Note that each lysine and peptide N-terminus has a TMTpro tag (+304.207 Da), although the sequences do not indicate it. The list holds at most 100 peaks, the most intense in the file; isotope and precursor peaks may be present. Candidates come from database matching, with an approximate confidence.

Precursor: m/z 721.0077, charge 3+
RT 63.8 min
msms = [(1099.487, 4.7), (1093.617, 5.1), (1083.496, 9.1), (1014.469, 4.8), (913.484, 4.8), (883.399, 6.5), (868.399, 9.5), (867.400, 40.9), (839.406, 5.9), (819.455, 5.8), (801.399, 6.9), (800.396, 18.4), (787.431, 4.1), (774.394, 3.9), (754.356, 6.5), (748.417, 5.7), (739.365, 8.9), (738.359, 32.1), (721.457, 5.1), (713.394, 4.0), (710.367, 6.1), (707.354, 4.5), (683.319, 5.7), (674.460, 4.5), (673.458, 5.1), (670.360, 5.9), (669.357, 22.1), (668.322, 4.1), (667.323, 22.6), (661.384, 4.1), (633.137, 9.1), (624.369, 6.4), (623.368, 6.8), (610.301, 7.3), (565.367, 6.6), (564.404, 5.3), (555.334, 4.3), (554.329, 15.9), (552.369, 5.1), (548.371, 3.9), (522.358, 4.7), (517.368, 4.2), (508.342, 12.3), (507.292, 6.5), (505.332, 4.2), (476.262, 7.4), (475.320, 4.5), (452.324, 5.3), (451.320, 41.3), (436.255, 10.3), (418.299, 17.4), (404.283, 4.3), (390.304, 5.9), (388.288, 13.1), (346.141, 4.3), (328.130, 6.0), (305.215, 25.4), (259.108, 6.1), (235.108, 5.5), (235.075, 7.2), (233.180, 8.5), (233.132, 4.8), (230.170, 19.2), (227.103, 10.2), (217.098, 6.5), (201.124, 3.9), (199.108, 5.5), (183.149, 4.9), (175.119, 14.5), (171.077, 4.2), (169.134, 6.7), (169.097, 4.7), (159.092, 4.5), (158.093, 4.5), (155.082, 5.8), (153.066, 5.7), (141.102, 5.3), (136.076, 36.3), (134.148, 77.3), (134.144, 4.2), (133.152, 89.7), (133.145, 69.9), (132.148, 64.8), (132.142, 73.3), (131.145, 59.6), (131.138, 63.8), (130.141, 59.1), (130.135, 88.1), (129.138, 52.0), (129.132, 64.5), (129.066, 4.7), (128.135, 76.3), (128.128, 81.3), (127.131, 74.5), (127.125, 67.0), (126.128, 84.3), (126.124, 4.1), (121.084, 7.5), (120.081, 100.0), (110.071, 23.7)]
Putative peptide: MACGAEFSM[+15.9949]IMDCK (99%)
Modified residues: oxidation on M9
Formula: C78[13C]14H151N17[15N]4O27S5
Calculated mass: 2160.0043 Da
Backbone bonds with an ion: 12 of 13
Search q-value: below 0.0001
Organism: Homo sapiens
Residues the ladder does not order: S8-M9
Explained peaks:
mz,ion
451.320,y1
554.329,y2
669.357,y3
800.396,y4
913.484,y5
436.255,b1
507.292,b2
610.301,b3
667.323,b4
738.359,b5
867.400,b6
1014.469,b7
1083.496,b8-18
710.367,a5
839.406,a6
120.081,F immonium
305.215,cleaved tag
126.124,reporter
126.128,reporter
127.125,reporter
127.131,reporter
128.128,reporter
128.135,reporter
129.132,reporter
129.138,reporter
130.135,reporter
130.141,reporter
131.138,reporter
131.145,reporter
132.142,reporter
132.148,reporter
133.145,reporter
133.152,reporter
134.144,reporter
134.148,reporter
121.084,F immonium isotope
452.324,y1 isotope
555.334,y2 isotope
668.322,b4 isotope
670.360,y3 isotope
739.365,b5 isotope
801.399,y4 isotope
868.399,b6 isotope

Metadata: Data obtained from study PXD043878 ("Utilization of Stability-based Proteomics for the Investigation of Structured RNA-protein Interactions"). Taxon: Homo sapiens. Cleaved with trypsin. These are HCD spectra acquired on Orbitrap Exploris 480.